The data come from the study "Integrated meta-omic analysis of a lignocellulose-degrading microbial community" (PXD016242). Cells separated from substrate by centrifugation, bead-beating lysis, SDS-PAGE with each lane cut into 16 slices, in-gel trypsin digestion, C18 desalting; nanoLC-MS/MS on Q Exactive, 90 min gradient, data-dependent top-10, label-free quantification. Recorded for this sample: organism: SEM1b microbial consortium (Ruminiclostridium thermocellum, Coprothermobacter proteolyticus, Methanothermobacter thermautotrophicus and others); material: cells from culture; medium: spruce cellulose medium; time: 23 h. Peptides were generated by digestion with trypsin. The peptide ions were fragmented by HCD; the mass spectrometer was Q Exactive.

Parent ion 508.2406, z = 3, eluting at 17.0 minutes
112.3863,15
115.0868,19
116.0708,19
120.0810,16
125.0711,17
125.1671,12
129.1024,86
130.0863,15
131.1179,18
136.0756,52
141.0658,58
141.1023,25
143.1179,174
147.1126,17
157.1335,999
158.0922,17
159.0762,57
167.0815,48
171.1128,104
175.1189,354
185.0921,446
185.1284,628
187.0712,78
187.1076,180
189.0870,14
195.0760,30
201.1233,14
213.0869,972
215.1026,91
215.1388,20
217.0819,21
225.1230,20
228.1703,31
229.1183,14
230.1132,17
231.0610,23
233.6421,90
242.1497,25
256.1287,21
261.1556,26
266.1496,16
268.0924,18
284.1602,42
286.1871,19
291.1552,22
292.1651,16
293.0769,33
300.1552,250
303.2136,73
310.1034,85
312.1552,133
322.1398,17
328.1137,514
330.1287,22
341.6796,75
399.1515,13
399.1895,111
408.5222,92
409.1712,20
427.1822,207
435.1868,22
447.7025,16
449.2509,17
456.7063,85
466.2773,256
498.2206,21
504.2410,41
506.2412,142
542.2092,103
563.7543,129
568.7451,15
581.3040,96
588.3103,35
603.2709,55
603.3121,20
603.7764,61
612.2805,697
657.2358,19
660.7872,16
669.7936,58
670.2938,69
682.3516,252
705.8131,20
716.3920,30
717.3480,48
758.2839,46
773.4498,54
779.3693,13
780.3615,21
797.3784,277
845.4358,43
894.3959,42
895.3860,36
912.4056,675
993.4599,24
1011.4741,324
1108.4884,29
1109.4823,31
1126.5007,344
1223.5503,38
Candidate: LADPDVDDTDYKR (0.99)
PTMs: none; Formula: C64H99N17O26; Precursor error: +3.4 ppm; Bonds covered: 11 of 12; Source protein: Pyrophosphate--fructose 6-phosphate 1-phosphotransferase (pfp, L7VQ55); Location: 84-96; Taxon: Thermoclostridium stercorarium; Neutral mass: 1521.700 Da
Identified fragments: imm Y 136.0756; a2 157.1335; y1-NH3 158.0922; internal AD-CO 159.0762; y1 175.1189; internal DP-CO 185.0921; b2 185.1284; internal AD 187.0712; internal DV-CO 187.1076; internal DT-CO 189.0870; internal DP 213.0869; internal DV 215.1026; internal DT 217.0819; internal DD 231.0610; y3 2+ 233.6421; y2-NH3 286.1871; y4 2+ 291.1552; internal YK 292.1651; b3 300.1552; y2 303.2136; internal PDV 312.1552; internal DPD 328.1137; internal DVD 330.1287; y5 2+ 341.6796; internal ADPD 399.1515; y6 2+ 399.1895; y10 3+ 408.5222; internal DPDV 427.1822; y7-H2O 2+ 447.7025; y3-NH3 449.2509; y7 2+ 456.7063; y3 466.2773; y8 2+ 506.2412; internal PDVDD 542.2092; y9 2+ 563.7543; y4 581.3040; y10-H2O 2+ 603.2709; y10-H2O 2+ isotope 603.7764; y10 2+ 612.2805; y11-H2O 2+ 660.7872; y11 2+ 669.7936; y11 2+ isotope 670.2938; y5 682.3516; y6-H2O 779.3693; y6 797.3784; y7-H2O 894.3959; y7-NH3 895.3860; y7 912.4056; y8-H2O 993.4599; y8 1011.4741; y9-H2O 1108.4884; y9-NH3 1109.4823; y9 1126.5007; y10 1223.5503